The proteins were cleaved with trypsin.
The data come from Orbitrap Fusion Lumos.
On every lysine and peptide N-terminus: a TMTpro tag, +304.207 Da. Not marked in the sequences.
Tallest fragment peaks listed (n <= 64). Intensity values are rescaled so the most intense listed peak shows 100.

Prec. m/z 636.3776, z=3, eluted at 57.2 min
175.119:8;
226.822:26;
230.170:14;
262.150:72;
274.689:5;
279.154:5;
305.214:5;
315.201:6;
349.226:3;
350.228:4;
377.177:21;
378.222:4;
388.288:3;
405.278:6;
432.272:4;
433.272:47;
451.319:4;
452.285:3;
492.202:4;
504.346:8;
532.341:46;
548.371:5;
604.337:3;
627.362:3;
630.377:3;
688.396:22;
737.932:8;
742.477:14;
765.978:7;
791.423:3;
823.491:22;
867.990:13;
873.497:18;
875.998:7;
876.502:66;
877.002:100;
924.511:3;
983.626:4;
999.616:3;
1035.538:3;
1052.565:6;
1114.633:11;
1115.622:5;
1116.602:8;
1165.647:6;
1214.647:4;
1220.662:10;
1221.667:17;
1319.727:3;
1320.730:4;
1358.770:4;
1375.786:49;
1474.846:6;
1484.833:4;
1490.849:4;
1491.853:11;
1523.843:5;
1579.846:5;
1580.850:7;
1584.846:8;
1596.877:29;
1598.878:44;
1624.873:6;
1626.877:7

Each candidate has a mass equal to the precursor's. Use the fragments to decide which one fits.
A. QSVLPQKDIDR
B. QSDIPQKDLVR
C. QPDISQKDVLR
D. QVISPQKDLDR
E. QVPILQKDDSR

E
The matched b and y ions number 4 for A, 4 for B, 4 for C, 7 for D and 17 for E.

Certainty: very strong, 99%
Peak annotations: y1 = 175.119 | y2 = 262.150 | y3 = 377.177 | y4 = 492.202 | y5 = 924.511 | y6 = 1052.565 | y7 = 1165.647 | y9 = 1375.786 | y9++ = 688.396 | y10 = 1474.846 | y10++ = 737.932 | b1 = 433.272 | b2 = 532.341 | b4 = 742.477 | b6 = 983.626 | b8++ = 765.978 | b9++ = 823.491 | y6-NH3 = 1035.538 | y9-NH3 = 1358.770 | a1 = 405.278 | a2 = 504.346 | prec-H2O+++ = 630.377 | int. PILQ = 452.285 | int. QKDD = 791.423 | int. PILQKD = 999.616 | whole tag = 305.214